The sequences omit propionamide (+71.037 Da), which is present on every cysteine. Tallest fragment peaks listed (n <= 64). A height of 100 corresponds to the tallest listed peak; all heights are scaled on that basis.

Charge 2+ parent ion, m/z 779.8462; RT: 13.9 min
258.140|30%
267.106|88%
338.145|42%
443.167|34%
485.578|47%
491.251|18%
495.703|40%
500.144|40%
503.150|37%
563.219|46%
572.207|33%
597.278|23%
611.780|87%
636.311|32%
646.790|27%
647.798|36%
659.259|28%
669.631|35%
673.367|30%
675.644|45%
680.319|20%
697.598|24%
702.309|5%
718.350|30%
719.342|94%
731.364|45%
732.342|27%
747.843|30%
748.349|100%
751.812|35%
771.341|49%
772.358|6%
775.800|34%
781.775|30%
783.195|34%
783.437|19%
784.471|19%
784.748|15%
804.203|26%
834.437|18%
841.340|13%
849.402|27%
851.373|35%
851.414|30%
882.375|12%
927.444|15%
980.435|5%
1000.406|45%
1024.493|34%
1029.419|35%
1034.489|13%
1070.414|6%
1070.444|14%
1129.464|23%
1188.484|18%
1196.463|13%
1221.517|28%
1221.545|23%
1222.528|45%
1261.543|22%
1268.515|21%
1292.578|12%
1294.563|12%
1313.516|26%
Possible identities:
1. HEAPM[+15.9949]QMASAQDAR [fairly confident]
2. HEAPMQM[+15.9949]ASAQDAR [doubtful]
PTMs: oxidation on M5
Molecular formula: C61H99N21O23S2
Error: +7.3 ppm
Bond coverage: 6 of 13
Source protein: Ras-related protein Rab-3C (RAB3C, Q96E17)
Protein positions: 3-16
Taxon: Homo sapiens
Observed mass: 1557.678 Da
Residues the ladder does not order: H1-E2, P4-Q6, A8-A10, Q11-D12, A13-R14
Fragment matches under the best match:
  267.106 b2
  338.145 b3
  646.790 y12^2
  702.309 y13-H2O^2
  718.350 y7
  747.843 p-CH4SO^2
  771.341 p-NH3^2
  841.340 b7
  849.402 y8
  1070.444 b10
  1221.545 y11
  1292.578 y12
  1313.516 b12

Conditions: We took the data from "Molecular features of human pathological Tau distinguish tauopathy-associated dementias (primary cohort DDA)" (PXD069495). Taxonomy: Homo sapiens. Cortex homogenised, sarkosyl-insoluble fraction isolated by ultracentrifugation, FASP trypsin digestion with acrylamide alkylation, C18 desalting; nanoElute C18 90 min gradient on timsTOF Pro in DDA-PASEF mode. Conditions of this sample: material: cerebral cortex; clinical group: chronic traumatic encephalopathy; extract: sarkosyl-insoluble fraction. Enzyme used for proteolysis: trypsin. Instrument | timsTOF Pro.